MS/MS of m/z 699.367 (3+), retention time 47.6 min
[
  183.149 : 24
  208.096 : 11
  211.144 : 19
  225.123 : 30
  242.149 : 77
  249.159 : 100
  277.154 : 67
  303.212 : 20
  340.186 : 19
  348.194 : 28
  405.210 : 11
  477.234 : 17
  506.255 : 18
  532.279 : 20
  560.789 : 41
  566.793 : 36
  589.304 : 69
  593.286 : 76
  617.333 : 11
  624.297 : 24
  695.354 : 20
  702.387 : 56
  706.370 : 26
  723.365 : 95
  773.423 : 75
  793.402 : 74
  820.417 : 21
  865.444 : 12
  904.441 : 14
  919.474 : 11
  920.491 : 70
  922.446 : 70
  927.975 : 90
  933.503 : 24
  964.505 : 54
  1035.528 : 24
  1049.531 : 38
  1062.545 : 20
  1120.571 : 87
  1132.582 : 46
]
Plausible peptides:
* LQPGPKEDVPLESLSTNGSK: 99%
PTMs: none; Calculated monoisotopic mass: 2095.0797 Da; Share of listed intensity explained: 44%; Neutral mass: 2095.079 Da; Residues the ladder does not order: L1-Q2, P3-D8, N17-K20
Peak annotations: internal PL-CO = 183.149; internal PL = 211.144; b2-NH3 = 225.123; b2 = 242.149; internal PLE = 340.186; y4 = 405.210; y5 = 506.255; y11++ = 566.793; y6 = 593.286; y7 = 706.370; y8 = 793.402; b8 = 865.444; y9-H2O = 904.441; y9 = 922.446; y18++ = 927.975; b9 = 964.505; y10 = 1035.528; y11 = 1132.582
Looks chimeric with: YLAEFAIGNDRK/2 at m/z 698.87, with b2 = 277.154; y2 = 303.212; b4 = 477.234; y4 = 532.279; y5 = 589.304; b5 = 624.297; y6 = 702.387; y7 = 773.423; y8 = 920.491; y9 = 1049.531; y10 = 1120.571

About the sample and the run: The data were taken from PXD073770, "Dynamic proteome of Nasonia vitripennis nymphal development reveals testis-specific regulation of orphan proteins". Sample species: Nasonia vitripennis. The enzyme used for digestion was trypsin. Mass spectrometer: Q Exactive HF.